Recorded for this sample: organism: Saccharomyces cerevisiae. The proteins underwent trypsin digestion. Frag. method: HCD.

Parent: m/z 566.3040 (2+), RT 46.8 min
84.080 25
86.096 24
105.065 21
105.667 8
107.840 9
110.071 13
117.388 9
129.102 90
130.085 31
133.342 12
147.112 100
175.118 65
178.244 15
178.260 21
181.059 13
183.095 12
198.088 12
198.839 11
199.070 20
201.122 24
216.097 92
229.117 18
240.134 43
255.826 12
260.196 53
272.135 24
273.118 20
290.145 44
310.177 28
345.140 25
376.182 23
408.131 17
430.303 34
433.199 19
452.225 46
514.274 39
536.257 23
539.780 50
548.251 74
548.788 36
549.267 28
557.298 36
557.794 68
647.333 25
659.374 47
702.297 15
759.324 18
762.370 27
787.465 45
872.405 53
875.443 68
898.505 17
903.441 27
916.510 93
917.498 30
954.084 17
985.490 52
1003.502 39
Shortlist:
- SQEKNDGLLK (0.99)
Modifications: none | Elemental formula: C47H82N14O18 | Precursor mass error: +0.3 ppm | Bonds covered: 7 of 9 | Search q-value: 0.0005 | Precursor neutral mass: 1130.593 Da | Residues whose order the peaks leave open: S1-Q2, N5-D6
Peak labels:
84.080,imm K-NH3
86.096,imm L/I
129.102,y1-H2O
130.085,y1-NH3
147.112,y1
198.088,b2-H2O
199.070,b2-NH3
216.097,b2
260.196,y2
345.140,b3
430.303,y4
514.274,y9-NH3 2+
557.298,p-H2O 2+
557.794,p-NH3 2+
659.374,y6
702.297,b6
759.324,b7
787.465,y7
872.405,b8
898.505,y8-H2O
916.510,y8
985.490,b9